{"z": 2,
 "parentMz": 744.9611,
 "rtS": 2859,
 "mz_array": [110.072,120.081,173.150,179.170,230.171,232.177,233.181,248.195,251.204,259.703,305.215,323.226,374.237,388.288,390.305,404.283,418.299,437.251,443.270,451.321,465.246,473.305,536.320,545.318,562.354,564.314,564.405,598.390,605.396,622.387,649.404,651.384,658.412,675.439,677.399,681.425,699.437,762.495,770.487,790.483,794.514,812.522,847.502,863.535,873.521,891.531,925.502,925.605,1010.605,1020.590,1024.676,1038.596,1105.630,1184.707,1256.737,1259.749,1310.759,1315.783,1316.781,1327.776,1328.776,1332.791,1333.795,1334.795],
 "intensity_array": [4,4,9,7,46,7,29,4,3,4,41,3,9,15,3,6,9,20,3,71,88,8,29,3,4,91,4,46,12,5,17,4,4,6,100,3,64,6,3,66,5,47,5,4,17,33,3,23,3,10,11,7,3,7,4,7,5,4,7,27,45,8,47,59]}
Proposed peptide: (+304.21)-C(+57.02)VILTFK(+304.21) (confidence 0.99)
PTMs: a TMTpro tag on the N-terminus, carbamidomethylation on C1 and a TMTpro tag on K7
Formula: C57[13C]14H119N11[15N]4O16S
Calculated mass: 1487.9031 Da
Mass error: +3.1 ppm
Explained intensity: 64%
Bond coverage: 6 of 6
Protein match: Glucose-6-phosphate 1-dehydrogenase (G6PD, P11413)
Taxon: Homo sapiens
Measured neutral mass: 1487.908 Da
Termini: one end was not made by the enzyme
Stretches of unproven order: none
Ions assigned: F immonium (120.08); tag ion (305.22); a1 (437.25); y1 (451.32); b1 (465.25); a2 (536.32); b2 (564.31); y2 (598.39); a3 (649.40); b3 (677.40); y3-18 (681.43); y3 (699.44); b4 (790.48); y4-18 (794.51); y4 (812.52); a5 (863.54); b5-18 (873.52); b5 (891.53); y5 (925.61); a6 (1010.61); b6-18 (1020.59); y6 (1024.68); b6 (1038.60)

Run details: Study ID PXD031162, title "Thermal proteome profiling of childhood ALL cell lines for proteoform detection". Organism of origin: Homo sapiens. Sample details: material: cells; health: childhood B cell precursor acute lymphoblastic leukemia; extract: soluble protein after heat treatment; fraction: 56. The digest was prepared with trypsin. Fragment spectra were generated by HCD and measured on Q Exactive HF.